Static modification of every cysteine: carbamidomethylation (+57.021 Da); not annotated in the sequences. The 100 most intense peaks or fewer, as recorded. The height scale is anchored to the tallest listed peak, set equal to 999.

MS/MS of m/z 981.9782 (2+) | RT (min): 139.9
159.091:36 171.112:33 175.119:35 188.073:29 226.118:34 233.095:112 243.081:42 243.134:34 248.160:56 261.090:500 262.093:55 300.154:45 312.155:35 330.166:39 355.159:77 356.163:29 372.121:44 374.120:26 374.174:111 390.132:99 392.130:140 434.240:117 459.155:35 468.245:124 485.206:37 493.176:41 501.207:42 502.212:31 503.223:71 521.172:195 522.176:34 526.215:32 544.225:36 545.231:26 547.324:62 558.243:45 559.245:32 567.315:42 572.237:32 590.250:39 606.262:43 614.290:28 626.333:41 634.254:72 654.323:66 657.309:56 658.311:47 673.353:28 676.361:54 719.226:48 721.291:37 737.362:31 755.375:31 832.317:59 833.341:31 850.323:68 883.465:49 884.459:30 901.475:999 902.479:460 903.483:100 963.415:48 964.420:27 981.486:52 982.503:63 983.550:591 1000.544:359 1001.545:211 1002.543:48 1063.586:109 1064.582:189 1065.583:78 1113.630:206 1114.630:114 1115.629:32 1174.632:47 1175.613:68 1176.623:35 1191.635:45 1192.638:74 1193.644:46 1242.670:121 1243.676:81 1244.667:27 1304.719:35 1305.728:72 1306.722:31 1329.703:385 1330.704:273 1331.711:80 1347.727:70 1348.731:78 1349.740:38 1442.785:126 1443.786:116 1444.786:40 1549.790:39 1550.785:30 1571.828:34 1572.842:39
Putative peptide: MEMELSEIVPQELWTK (almost certain, 99%)
Monoisotopic mass: 1961.9478 Da; Precursor error: -3.0 ppm; Cleavages seen: 12 of 15; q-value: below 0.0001; Protein match: Endonuclease III (mutY3, O66786); Position in protein: 177-192; Neutral mass: 1961.942 Da
Fragment annotation:
mz,ion
248.160,y2
434.240,y3
547.324,y4
676.361,y5
901.475,y7
1000.544,y8
1113.630,y9
1242.670,y10
1329.703,y11
1442.785,y12
1571.828,y13
261.090,b2
392.130,b3
521.172,b4
634.254,b5
721.291,b6
850.323,b7
963.415,b8
883.465,y7-H2O
243.081,b2-H2O
374.120,b3-H2O
832.317,b7-H2O
233.095,a2
493.176,a4
606.262,a5
226.118,int PQ
243.134,int EL
312.155,int ELS-H2O
330.166,int ELS
355.159,int PQE
356.163,int MEL-H2O
372.121,int EME-H2O
374.174,int MEL
390.132,int EME
468.245,int PQEL
654.323,int PQELW
755.375,int PQELWT
159.091,imm. W
262.093,b2 13C
522.176,b4 13C
902.479,y7 13C
903.483,y7 13C2
964.420,b8 13C
1001.545,y8 13C
1002.543,y8 13C2
1114.630,y9 13C
1115.629,y9 13C2
1243.676,y10 13C
1330.704,y11 13C
1331.711,y11 13C2
1443.786,y12 13C
1444.786,y12 13C2
1572.842,y13 13C
Likely co-fragmented peptide: VAEEDLIQPTFVIDFPK, 2+, precursor 981.02. Ions: b2 171.112, b3 300.154, b5 544.225, b6 657.309, y9 1063.586, y10 1191.635, y11 1304.719

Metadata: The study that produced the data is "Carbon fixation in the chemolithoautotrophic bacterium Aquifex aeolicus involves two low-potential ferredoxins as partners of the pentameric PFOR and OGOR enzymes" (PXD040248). The biological material was derived from Aquifex aeolicus. Sample conditions: strain: VF5; material: cells; medium: SME mineral medium with thiosulfate under H2/CO2; time: late exponential phase; extract: total protein extract (5% SDS), S-Trap digestion. Cleavage enzyme: trypsin. Instrument: Q Exactive; fragmentation: HCD.